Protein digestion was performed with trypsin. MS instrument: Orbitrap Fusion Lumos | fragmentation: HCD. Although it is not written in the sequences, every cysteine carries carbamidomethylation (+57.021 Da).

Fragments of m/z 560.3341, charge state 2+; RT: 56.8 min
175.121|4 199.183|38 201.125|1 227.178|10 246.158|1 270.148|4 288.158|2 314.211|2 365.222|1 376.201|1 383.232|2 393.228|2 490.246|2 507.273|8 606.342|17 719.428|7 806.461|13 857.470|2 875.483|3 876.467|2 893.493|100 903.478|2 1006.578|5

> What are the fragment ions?
175.12 (y1 +R) | 246.16 (y2 +A) | 393.23 (y3 +F) | 507.27 (y4 +N) | 606.34 (y5 +V) | 719.43 (y6 +L) | 806.46 (y7 +S) | 893.49 (y8 +S) | 1006.58 (y9 +I) | 227.18 (b2 +LI) | 314.21 (b3 +S) | 376.20 (y3-NH3) | 490.25 (y4-NH3) | 875.48 (y8-H2O) | 876.47 (y8-NH3) | 383.23 (b4-H2O) | 199.18 (a2) | 201.13 (IS internal) | 270.15 (ISS-H2O internal) | 288.16 (ISS internal)

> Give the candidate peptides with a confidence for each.
- LISSLVNFAR - 0.99

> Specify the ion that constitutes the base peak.
At m/z 893.493 the ion is y8, which denotes the last 8 residues (SSLVNFAR), charge 1+.

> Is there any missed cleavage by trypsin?
Missed sites: 0.

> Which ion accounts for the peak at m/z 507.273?
m/z 507.273: y4, the last 4 residues (NFAR), charge 1+.